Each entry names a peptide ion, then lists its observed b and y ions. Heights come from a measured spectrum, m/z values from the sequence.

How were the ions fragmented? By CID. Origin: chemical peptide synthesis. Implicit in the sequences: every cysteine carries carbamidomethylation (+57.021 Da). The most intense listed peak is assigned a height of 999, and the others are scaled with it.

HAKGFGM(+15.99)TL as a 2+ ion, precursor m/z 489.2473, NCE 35
209.1033 768 b2+
233.1496 384 y2+
271.1477 77 b5++
337.1983 102 b3+
373.1761 333 b7++
380.1850 77 y3+
394.2197 51 b4+
423.7000 999 b8++
437.2065 77 y4+
541.2881 333 b5+
584.2748 51 y5+
598.3096 154 b6+
641.2963 128 y6+
745.3450 512 b7+
769.3913 922 y7+
840.4284 692 y8+
846.3927 51 b8+

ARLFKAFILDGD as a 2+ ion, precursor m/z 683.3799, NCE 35
228.1455 40 b2+
306.0932 70 y3+
341.2296 30 b3+
344.2187 10 b6++
419.1772 150 y4+
474.2949 100 b8++
488.2980 140 b4+
513.2687 10 y9++
530.8369 100 b9++
532.2613 130 y5+
588.3504 999 b10++
616.3929 260 b5+
647.8613 10 y11++
687.4301 20 b6+
750.3668 30 y7+
834.4985 140 b7+
878.4618 20 y8+
947.5825 280 b8+
1060.6666 100 b9+
1138.6143 20 y10+

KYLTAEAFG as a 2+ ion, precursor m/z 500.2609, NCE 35
223.1077 310 y2+
292.1656 20 b2+
294.1448 100 y3+
389.2107 190 b7++
405.2496 190 b3+
423.1874 150 y4+
462.7449 999 b8++
494.2245 20 y5+
506.2973 50 b4+
577.3344 190 b5+
595.2722 140 y6+
706.3770 210 b6+
708.3563 30 y7+
777.4141 969 b7+
924.4825 20 b8+

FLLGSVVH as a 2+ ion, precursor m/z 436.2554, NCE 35
156.0768 10 y1+
261.1598 519 b2+
306.1792 30 y6++
354.2136 10 y3+
362.7213 10 y7++
374.2438 120 b3+
498.2671 310 y5+
611.3511 999 y6+
724.4352 20 y7+

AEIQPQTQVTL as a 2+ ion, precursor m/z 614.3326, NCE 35
201.0870 63 b2+
233.1496 111 y2+
314.1711 143 b3+
332.2180 32 y3+
442.2296 523 b4+
460.2766 174 y4+
539.2824 222 b5+
561.3243 127 y5+
667.3409 95 b6+
768.3887 222 b7+
786.4356 999 y7+
896.4472 95 b8+
914.4942 79 y8+
995.5156 238 b9+
1096.5634 63 b10+

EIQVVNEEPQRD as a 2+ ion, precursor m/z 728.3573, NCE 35
290.1459 70 y2+
371.1925 90 b3+
418.2045 10 y3+
470.2609 150 b4+
515.2573 999 y4+
543.2647 10 y9++
569.3293 210 b5+
607.2940 310 y10++
644.2998 420 y5+
661.8386 280 b11++
663.8361 30 y11++
683.3723 60 b6+
773.3424 160 y6+
812.4149 150 b7+
887.3854 809 y7+
941.4575 410 b8+
986.4537 430 y8+
1038.5103 10 b9+
1085.5222 170 y9+
1166.5688 60 b10+
1213.5808 40 y10+

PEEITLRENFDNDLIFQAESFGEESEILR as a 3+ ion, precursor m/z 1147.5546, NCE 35
356.1452 50 b3+
373.7058 20 y6++
401.2871 80 y3+
420.2347 20 b7++
466.7378 10 y8++
469.2293 70 b4+
484.7560 30 b8++
530.3297 50 y4+
540.2720 30 y9++
570.2770 20 b5+
615.3117 20 b10++
617.3617 160 y5+
648.3093 30 y11++
672.8251 60 b11++
683.3610 30 b6+
683.8279 20 y12++
729.8466 70 b12++
746.4043 190 y6+
747.8572 70 y13++
787.3601 400 b13++
821.3914 170 y14++
839.4622 190 b7+
843.9021 350 b14++
875.4469 180 y7+
877.9334 80 y15++
900.4442 310 b15++
932.4683 999 y8+
934.4755 120 y16++
968.5048 190 b8+
973.9783 160 b16++
991.9889 130 y17++
1038.0077 370 b17++
1073.5262 500 b18++
1079.5367 549 y9+
1082.5476 300 b9+
1106.5238 230 y19++
1138.0475 80 b19++
1166.5688 819 y10+
1180.0581 50 y20++
1181.5635 90 b20++
1229.6161 160 b10+
1255.0978 210 b21++
1283.6084 70 b22++
1295.6113 669 y11+
1301.6008 60 y22++
1344.6431 200 b11+
1348.1298 280 b23++
1366.6486 679 y12+
1379.6514 120 y23++
1412.6510 190 b24++
1436.1934 60 y24++
1456.1671 100 b25++
1458.6859 80 b12+
1486.7173 50 y25++
1494.7070 300 y13+
1520.6884 220 b26++
1543.2593 60 y26++
1573.7129 150 b13+
1577.2303 170 b27++
1607.7805 80 y27++
1633.7725 160 b28++
1641.7755 579 y14+
1672.3019 30 y28++
1686.7970 140 b14+
1754.8595 100 y15+
1799.8810 230 b15+
1867.9436 20 y16+
1946.9495 50 b16+
1982.9706 20 y17+

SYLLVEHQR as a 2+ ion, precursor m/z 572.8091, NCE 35
175.1190 40 y1+
251.1026 340 b2+
285.1432 10 y4++
303.1775 160 y2+
334.6774 60 y5++
364.1867 500 b3+
391.2194 190 y6++
440.2365 549 y3+
447.7614 589 y7++
477.2708 210 b4+
529.2931 70 y8++
569.2791 20 y4+
668.3475 999 y5+
705.3818 40 b6+
781.4315 649 y6+
842.4407 120 b7+
894.5156 250 y7+
970.4993 60 b8+

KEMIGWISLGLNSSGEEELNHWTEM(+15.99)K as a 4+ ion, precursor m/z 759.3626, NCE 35
358.8394 20 y8+++
373.1887 30 b6++
389.1853 20 b3+
401.8536 10 y9+++
429.7307 40 b7++
444.8678 10 y10+++
473.2468 50 b8++
481.2134 40 y7++
487.8820 20 y11+++
502.2694 40 b4+
506.8892 40 y12+++
524.2385 20 y4+
529.7888 60 b9++
537.7555 40 y8++
558.2995 80 b10++
559.2908 80 b5+
564.9105 20 y14+++
602.2768 50 y9++
602.9248 40 y15+++
614.8416 110 b11++
640.6195 80 y16+++
659.6266 50 y17+++
666.7981 60 y10++
671.8630 90 b12++
697.3214 150 y18+++
710.3178 80 y5+
715.3790 110 b13++
726.3320 200 y19+++
731.3194 150 y11++
745.3702 230 b6+
758.8951 10 b14++
775.7108 20 b21+++
787.4058 60 b15++
803.3461 200 y13++
837.7373 50 b22+++
845.0603 50 y22+++
847.3767 220 y6+
851.9271 30 b16++
858.4542 140 b7+
871.4199 20 b23+++
882.7550 70 y23+++
903.8836 310 y15++
914.4340 30 b24+++
916.4484 30 b17++
926.4352 60 y24+++
945.4863 130 b8+
960.4257 250 y16++
961.4196 200 y7+
963.4459 40 b25+++
969.4493 60 y25+++
980.9697 200 b18++
988.9363 999 y17++
1037.5117 20 b19++
1045.4784 140 y18++
1058.5703 40 b9+
1074.5037 30 y8+
1088.9944 240 y19++
1115.5918 60 b10+
1145.5365 30 y20++
1228.6758 10 b11+

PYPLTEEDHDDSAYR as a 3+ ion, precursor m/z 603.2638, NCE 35
261.1234 70 b2+
496.2514 10 y4+
669.2656 20 y11++
726.3053 20 y6+
774.3340 999 y13++
855.8657 20 y14++

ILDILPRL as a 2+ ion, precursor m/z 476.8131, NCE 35
227.1754 360 b2+
249.6736 10 y4++
342.2024 210 b3+
363.7291 30 y6++
385.2558 320 y3+
411.2658 779 b7++
420.2711 130 y7++
455.2864 400 b4+
498.3398 340 y4+
568.3705 190 b5+
611.4239 170 y5+
665.4232 10 b6+
726.4509 999 y6+
821.5244 90 b7+
839.5349 50 y7+

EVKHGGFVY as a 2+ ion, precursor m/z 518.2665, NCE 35
182.0812 400 y1+
281.1496 200 y2+
404.2110 999 y7++
428.2180 599 y3+
453.7452 200 y8++
551.2936 100 b5+
679.3198 100 y6+
755.3835 100 b7+
807.4148 500 y7+
854.4519 300 b8+